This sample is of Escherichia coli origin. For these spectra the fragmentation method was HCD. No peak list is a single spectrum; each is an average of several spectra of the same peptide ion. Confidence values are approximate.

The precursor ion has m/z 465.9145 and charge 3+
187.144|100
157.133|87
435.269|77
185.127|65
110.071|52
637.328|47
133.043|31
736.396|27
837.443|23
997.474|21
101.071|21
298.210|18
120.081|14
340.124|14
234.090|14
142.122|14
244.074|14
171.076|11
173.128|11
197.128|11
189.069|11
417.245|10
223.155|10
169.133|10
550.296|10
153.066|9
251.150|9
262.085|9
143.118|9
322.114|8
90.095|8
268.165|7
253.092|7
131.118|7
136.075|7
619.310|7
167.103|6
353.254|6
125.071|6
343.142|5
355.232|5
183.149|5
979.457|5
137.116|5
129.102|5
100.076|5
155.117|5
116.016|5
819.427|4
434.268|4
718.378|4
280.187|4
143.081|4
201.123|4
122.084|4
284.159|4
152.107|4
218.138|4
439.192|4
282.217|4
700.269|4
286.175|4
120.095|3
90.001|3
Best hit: ALTIC(+57.02)TVSDHIR(+10.01)
Assignment confidence: secure, 99%
Could also be: none in contention
Mods: carbamidomethylation on C5 and a heavy SILAC label on R12
Formula: C52[13C]6H100N14[15N]4O19S
Explained intensity: 63%
Backbone bonds with an ion: 9 of 11
Taxon: Escherichia coli
Stretches of unproven order: A1-L2, I11-R12
Peak annotations:
187.144|100 "?"
157.133|87 "a2"
435.269|77 "y3"
185.127|65 "b2"
110.071|52 "immonium H"
637.328|47 "y5"
133.043|31 "immonium C(cam)"
736.396|27 "y6"
837.443|23 "y7"
997.474|21 "y8"
101.071|21 "?"
298.210|18 "y2"
120.081|14 "?"
340.124|14 "internal SDH"
234.090|14 "internal C(+57.02)T-28"
142.122|14 "?"
244.074|14 "internal C(+57.02)T-18"
171.076|11 "?"
173.128|11 "internal TV-28"
197.128|11 "?"
189.069|11 "?"
417.245|10 "?"
223.155|10 "internal HI-28"
169.133|10 "?"
550.296|10 "y4"
153.066|9 "?"
251.150|9 "internal HI"
262.085|9 "internal C(+57.02)T"
143.118|9 "?"
322.114|8 "internal SDH-18"
90.095|8 "?"
268.165|7 "b3-18"
253.092|7 "internal DH"
131.118|7 "?"
136.075|7 "?"
619.310|7 "?"
167.103|6 "?"
353.254|6 "?"
125.071|6 "?"
343.142|5 "?"
355.232|5 "?"
183.149|5 "?"
979.457|5 "y8-18"
137.116|5 "?"
129.102|5 "?"
100.076|5 "?"
155.117|5 "?"
116.016|5 "?"
819.427|4 "y7-18"
434.268|4 "?"
718.378|4 "y6-18"
280.187|4 "?"
143.081|4 "?"
201.123|4 "internal TV"
122.084|4 "?"
284.159|4 "?"
152.107|4 "?"
218.138|4 "y3^2+"
439.192|4 "internal VSDH"
282.217|4 "?"
700.269|4 "?"
286.175|4 "b3"
120.095|3 "?"
90.001|3 "?"